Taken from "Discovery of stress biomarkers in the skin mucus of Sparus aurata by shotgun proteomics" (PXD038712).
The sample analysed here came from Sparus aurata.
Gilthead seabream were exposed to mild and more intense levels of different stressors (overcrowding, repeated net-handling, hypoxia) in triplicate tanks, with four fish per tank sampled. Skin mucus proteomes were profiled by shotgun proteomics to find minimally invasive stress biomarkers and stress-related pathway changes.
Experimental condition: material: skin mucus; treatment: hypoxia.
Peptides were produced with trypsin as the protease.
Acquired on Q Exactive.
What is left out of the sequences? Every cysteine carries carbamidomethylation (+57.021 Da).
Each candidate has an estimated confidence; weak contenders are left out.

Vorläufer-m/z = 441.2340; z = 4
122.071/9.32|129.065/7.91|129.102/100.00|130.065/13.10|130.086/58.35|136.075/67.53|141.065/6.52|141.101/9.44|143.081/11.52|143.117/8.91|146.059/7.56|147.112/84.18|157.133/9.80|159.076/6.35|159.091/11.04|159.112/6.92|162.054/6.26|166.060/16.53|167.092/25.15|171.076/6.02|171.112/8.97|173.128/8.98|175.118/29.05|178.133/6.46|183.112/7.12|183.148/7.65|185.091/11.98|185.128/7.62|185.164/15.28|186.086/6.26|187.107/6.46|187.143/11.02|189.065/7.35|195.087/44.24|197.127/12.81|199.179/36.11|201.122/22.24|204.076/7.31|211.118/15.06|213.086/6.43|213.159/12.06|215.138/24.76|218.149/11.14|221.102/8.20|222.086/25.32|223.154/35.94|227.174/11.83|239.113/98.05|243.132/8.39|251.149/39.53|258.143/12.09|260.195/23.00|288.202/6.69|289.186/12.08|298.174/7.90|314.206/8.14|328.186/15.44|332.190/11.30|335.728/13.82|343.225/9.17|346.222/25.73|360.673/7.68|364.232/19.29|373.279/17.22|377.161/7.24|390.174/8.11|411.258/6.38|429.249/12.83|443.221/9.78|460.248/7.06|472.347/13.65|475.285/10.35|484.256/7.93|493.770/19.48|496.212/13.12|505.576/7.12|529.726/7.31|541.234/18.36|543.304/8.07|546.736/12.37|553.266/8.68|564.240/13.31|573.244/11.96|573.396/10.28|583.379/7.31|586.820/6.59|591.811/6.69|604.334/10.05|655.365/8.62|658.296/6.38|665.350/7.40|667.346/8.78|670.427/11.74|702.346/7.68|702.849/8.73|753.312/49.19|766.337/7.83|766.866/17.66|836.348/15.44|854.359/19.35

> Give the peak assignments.
129.102 = y1-H2O, 130.086 = y1-NH3, 147.112 = y1, 187.143 = y3++, 211.118 = a2, 221.102 = b2-H2O, 239.113 = b2, 260.195 = y2, 298.174 = internal PTV, 314.206 = internal TVL, 335.728 = y6++, 373.279 = y3, 390.174 = b7++, 411.258 = internal PTVL, 472.347 = y4, 496.212 = b9++, 541.234 = internal PGDRD, 546.736 = b10++, 573.396 = y5

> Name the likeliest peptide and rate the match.
* THPGDRDPDTPTVLIK	firm

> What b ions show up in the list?
b2, b7, b9 and b10.

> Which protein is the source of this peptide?
Advillin (AVIL, A0A671YD41), residues 680 to 695.